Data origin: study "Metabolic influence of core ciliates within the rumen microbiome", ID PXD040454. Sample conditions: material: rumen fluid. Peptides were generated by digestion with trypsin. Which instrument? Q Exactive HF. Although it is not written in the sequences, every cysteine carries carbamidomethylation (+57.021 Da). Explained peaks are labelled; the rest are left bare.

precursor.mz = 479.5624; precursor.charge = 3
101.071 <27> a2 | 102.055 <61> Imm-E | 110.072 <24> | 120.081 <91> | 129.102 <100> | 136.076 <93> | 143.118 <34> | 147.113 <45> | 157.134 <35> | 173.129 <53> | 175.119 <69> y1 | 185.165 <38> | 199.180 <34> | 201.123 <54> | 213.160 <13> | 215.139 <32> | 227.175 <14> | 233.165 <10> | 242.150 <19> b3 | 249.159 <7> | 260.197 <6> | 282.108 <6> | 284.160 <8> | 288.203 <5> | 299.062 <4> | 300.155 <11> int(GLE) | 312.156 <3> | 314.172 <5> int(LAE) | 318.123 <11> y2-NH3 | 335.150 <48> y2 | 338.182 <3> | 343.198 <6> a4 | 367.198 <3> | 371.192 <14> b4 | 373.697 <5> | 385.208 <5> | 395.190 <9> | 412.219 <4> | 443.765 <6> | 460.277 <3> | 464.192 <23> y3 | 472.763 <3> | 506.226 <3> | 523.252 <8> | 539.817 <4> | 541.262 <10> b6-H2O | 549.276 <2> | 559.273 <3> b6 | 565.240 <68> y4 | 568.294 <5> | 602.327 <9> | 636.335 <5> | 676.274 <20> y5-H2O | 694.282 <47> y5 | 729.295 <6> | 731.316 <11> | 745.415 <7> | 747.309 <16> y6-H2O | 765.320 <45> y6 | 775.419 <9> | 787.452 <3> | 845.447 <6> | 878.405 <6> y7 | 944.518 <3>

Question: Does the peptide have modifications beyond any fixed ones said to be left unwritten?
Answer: Negative.

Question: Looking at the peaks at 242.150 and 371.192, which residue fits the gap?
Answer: Gap: 129.042 | Match: glutamate (E) | Residue mass: 129.043

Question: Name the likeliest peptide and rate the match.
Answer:
1. AGLESTLAETECR (confidence 99%)

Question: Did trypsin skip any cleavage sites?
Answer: No site was missed.